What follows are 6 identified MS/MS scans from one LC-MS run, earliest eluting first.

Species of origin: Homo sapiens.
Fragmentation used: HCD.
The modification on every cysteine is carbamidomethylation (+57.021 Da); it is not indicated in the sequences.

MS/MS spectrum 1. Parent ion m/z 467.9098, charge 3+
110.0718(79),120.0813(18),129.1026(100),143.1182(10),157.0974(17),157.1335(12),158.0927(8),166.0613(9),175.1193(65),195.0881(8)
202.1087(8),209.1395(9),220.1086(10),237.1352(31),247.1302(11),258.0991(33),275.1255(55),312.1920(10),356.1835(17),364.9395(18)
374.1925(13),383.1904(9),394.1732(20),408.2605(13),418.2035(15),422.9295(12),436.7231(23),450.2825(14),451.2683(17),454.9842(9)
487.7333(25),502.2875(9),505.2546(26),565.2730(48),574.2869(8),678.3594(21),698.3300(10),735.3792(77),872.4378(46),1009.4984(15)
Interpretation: GVVHHHGLFQDR
Estimated confidence: 99%
Chemical formula: C62H92N22O16; Precursor error: +1.0 ppm; Intensity explained: 72%; Bonds covered: 8 of 11; Residues whose order the peaks leave open: G1-V2, V3-H4, Q10-D11
Ion assignments:
immonium H: 110.0718
immonium F: 120.0813
a2: 129.1026
b2: 157.0974
y1-NH3: 158.0927
y1: 175.1193
int(HG): 195.0881
int(VH-CO): 209.1395
int(VH): 237.1352
int(HH-CO): 247.1302
int(HH): 275.1255
int(VHH): 374.1925
y3: 418.2035
y7++: 436.7231
y8++: 505.2546
y4: 565.2730
y5: 678.3594
y6: 735.3792
y7: 872.4378
y8: 1009.4984

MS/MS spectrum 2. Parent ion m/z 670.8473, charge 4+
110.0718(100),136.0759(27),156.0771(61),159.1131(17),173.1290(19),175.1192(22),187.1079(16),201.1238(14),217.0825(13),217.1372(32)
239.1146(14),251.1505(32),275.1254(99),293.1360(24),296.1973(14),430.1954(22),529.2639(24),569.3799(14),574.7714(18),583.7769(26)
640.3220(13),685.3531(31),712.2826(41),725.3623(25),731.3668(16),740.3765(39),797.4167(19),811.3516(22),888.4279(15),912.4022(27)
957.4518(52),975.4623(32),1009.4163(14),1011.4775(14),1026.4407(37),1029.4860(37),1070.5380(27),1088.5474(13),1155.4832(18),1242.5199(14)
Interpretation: MLLHTEYSLLSLLHTQDGVVHHH
Estimated confidence: 99%
Chemical formula: C120H186N34O34S; Precursor error: +0.4 ppm; Intensity explained: 74%; Bonds covered: 13 of 22; Residues whose order the peaks leave open: M1-E6, S11-L12, T15-D17, G18-V19
Ion assignments:
immonium H: 110.0718
immonium Y: 136.0759
y1: 156.0771
int(SL-CO): 173.1290
int(SL): 201.1238
a2: 217.1372
int(HT): 239.1146
int(LH): 251.1505
y2-H2O: 275.1254
y2: 293.1360
y3: 430.1954
y4: 529.2639
y10-H2O++: 574.7714
y10++: 583.7769
y11++: 640.3220
y6: 685.3531
b6: 725.3623
y13-H2O++: 731.3668
y13++: 740.3765
b7: 888.4279
b8-H2O: 957.4518
b8: 975.4623
y9-H2O: 1011.4775
y9: 1029.4860
b9-H2O: 1070.5380
b9: 1088.5474

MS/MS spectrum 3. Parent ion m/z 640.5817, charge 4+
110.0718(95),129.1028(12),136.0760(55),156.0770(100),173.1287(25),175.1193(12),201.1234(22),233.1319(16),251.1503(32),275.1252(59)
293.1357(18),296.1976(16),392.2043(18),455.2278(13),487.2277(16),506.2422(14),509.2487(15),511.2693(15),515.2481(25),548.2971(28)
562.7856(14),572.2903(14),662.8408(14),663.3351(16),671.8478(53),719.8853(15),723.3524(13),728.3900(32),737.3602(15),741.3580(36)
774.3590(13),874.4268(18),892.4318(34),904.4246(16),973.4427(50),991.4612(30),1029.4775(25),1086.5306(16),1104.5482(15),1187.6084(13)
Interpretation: M[Oxidation]LLHTEYSLLSLLHTQDGVVHH
Estimated confidence: 99%
Chemical formula: C114H179N31O34S; Precursor error: +1.0 ppm; Intensity explained: 90%; Bonds covered: 12 of 21; Residues whose order the peaks leave open: M1-H4, T5-E6, S11-L13, T15-D17, G18-V19
Ion assignments:
immonium H: 110.0718
immonium Y: 136.0760
y1: 156.0770
int(SL-CO): 173.1287
int(SL): 201.1234
a2: 233.1319
int(LH): 251.1503
y2-H2O: 275.1252
y2: 293.1357
y3: 392.2043
b8-H2O++: 487.2277
y9-H2O++: 506.2422
b4: 511.2693
y9++: 515.2481
y5: 548.2971
y10-H2O++: 562.7856
y12-H2O++: 662.8408
y12-NH3++: 663.3351
y12++: 671.8478
y13-NH3++: 719.8853
b6-H2O: 723.3524
y13++: 728.3900
b6: 741.3580
y7-NH3: 774.3590
y8-H2O: 874.4268
y8: 892.4318
b7: 904.4246
b8-H2O: 973.4427
b8: 991.4612
y9: 1029.4775
b9-H2O: 1086.5306
b9: 1104.5482

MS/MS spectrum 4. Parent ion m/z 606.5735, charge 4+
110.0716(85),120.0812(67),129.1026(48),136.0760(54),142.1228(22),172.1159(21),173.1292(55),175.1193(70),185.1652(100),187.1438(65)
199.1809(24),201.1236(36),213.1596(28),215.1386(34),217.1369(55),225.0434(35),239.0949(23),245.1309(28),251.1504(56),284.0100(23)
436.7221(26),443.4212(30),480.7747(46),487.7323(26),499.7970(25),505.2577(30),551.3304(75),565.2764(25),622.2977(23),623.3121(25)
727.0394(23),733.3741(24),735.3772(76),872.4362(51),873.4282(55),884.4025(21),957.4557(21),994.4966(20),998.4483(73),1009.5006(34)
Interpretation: LLSLLHTQDGVVHHHGLFQDR selected as M+1
Estimated confidence: 90%
Chemical formula: C108H168N34O30; Intensity explained: 34%; Bonds covered: 7 of 20; Residues whose order the peaks leave open: L1-H6, T7-V11, V12-H13, G16-L17, F18-D20
Ion assignments:
immonium H: 110.0716
immonium F: 120.0812
y1: 175.1193
a2: 199.1809
y7++: 436.7221
y8++: 505.2577
y4: 565.2764
y10++: 623.3121
y6: 735.3772
y7: 872.4362
y15++: 873.4282
y8: 1009.5006

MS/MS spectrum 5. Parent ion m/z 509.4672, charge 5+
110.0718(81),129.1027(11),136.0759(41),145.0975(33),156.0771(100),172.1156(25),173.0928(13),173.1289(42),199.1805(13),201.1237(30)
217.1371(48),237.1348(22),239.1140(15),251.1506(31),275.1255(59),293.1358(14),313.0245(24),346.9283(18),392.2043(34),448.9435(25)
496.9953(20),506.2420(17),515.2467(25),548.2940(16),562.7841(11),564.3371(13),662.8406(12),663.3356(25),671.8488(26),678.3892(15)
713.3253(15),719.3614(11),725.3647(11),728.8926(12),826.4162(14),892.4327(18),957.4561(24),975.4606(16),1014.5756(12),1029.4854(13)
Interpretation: MLLHTEYSLLSLLHTQDGVVHH
Estimated confidence: 90%
Chemical formula: C114H179N31O33S; Precursor error: -0.2 ppm; Intensity explained: 73%; Bonds covered: 9 of 21; Residues whose order the peaks leave open: M1-E6, Y7-S8, S11-L13, T15-D17, G18-V19
Ion assignments:
immonium H: 110.0718
immonium Y: 136.0759
y1: 156.0771
int(SL-CO): 173.1289
int(SL): 201.1237
a2: 217.1371
int(VH): 237.1348
int(HT): 239.1140
int(LH): 251.1506
y2-H2O: 275.1255
y2: 293.1358
y3: 392.2043
y9-H2O++: 506.2420
y9++: 515.2467
y5: 548.2940
y10-H2O++: 562.7841
y12-H2O++: 662.8406
y12-NH3++: 663.3356
y12++: 671.8488
b6: 725.3647
y8: 892.4327
b8-H2O: 957.4561
b8: 975.4606
y9: 1029.4854

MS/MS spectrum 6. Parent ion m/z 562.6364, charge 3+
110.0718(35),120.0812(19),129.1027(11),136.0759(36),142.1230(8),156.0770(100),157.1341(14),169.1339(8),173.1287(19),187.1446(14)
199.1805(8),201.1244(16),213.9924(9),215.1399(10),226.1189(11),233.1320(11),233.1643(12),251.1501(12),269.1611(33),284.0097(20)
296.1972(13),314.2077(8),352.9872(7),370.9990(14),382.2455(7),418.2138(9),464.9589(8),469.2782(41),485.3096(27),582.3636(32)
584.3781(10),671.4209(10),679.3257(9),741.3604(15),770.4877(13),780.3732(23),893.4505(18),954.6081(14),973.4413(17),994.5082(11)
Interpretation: M[Oxidation]LLHTEYSLLSLLH
Estimated confidence: 90%
Chemical formula: C77H124N18O22S; Precursor error: +0.9 ppm; Intensity explained: 56%; Bonds covered: 6 of 13; Residues whose order the peaks leave open: M1-E6, Y7-L9
Ion assignments:
immonium H: 110.0718
immonium Y: 136.0759
y1: 156.0770
int(SL-CO): 173.1287
int(SL): 201.1244
a2: 233.1320
y2-H2O: 251.1501
y2: 269.1611
int(SLL-H2O): 296.1972
int(SLL): 314.2077
y3: 382.2455
y4: 469.2782
y5: 582.3636
b6: 741.3604
b8-H2O: 973.4413